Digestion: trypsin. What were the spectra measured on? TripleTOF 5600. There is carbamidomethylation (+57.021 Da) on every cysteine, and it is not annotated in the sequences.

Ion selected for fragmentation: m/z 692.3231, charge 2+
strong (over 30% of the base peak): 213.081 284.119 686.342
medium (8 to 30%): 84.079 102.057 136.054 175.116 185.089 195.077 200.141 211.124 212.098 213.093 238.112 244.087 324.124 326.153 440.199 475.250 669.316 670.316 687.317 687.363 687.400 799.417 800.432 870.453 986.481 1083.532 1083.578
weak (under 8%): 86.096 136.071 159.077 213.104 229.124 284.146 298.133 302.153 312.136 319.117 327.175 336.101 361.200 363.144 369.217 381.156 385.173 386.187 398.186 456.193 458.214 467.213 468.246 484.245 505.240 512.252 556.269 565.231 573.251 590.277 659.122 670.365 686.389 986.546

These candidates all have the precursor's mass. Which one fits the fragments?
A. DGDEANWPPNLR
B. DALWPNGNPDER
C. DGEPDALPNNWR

Final answer: C, DGEPDALPNNWR. b and y ions matched to peaks: 1 for A, 2 for B and 6 for C.

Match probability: 99%
Annotated peaks:
175.116  y1
361.200  y2
475.250  y3
686.342  y5
799.417  y6
870.453  y7
458.214  y3-NH3
669.316  y5-NH3
484.245  y8-H2O²⁺
86.096  imm. L/I